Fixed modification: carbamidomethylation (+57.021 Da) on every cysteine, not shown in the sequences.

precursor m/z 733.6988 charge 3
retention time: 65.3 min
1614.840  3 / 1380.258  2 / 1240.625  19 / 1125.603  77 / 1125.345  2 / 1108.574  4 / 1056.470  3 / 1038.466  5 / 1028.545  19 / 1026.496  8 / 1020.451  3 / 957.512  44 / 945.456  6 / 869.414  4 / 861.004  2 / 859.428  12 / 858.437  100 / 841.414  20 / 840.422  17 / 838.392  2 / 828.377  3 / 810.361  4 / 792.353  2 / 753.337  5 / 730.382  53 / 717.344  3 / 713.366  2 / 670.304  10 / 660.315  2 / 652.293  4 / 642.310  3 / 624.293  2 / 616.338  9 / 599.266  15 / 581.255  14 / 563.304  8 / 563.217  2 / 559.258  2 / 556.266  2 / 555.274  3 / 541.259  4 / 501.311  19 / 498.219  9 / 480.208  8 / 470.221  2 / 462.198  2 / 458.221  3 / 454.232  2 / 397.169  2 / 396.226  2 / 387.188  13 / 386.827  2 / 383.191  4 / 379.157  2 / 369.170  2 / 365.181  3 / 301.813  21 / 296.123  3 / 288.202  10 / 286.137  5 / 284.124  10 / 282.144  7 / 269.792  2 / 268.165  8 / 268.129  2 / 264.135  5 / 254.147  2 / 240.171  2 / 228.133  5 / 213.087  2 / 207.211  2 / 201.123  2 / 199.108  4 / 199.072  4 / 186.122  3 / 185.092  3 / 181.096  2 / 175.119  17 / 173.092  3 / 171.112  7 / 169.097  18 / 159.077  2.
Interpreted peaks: y(1) +R = 175.12; y(2) +I = 288.20; y(4) +NV = 501.31; y(5) +D = 616.34; y(6) +N = 730.38; y(7) +Q = 858.44; y(8) +V = 957.51; y(9) +A = 1028.55; y(10) +P = 1125.60; y(10) 2+ = 563.30; y(11) +D = 1240.63; y(6)-NH3 = 713.37; y(7)-H2O = 840.42; y(7)-NH3 = 841.41; y(10)-NH3 = 1108.57; b(2)-H2O = 199.07; b(3)-H2O = 296.12; b(4)-H2O = 397.17; b(5)-H2O = 498.22; b(6)-H2O = 599.27; b(7)-H2O = 670.30; b(9)-H2O = 828.38; b(11)-H2O = 1056.47; a(3) = 286.14; internal TG = 159.08; internal PA = 169.10; internal GL = 171.11; internal TA = 173.09; internal PT-H2O = 181.10; internal SP = 185.09; internal PT = 199.11; internal DP = 213.09; internal VQ = 228.13; internal PAV = 268.17; internal DPA = 284.12; internal GLDP = 383.19; internal SPTT = 387.19; internal PAVQ = 396.23
Suggested sequence: [Acetyl]-SSPTTTATGLDPAVQNDNVIR, secure, 99%
Mass error: -3.2 ppm | Matched intensity: 76% | Bonds covered: 10 of 20 | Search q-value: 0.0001 | Protein match: O-acyltransferase (SMACR_00123, A0A8S8ZNJ0) | Protein positions: 2-22 | Taxon: Sordaria macrospora | Order not fixed by the main ion series: S1-L10, N18-V19

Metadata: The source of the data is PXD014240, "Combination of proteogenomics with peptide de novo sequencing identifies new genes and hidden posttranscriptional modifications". The sample was prepared from Sordaria macrospora. Cleaved with trypsin.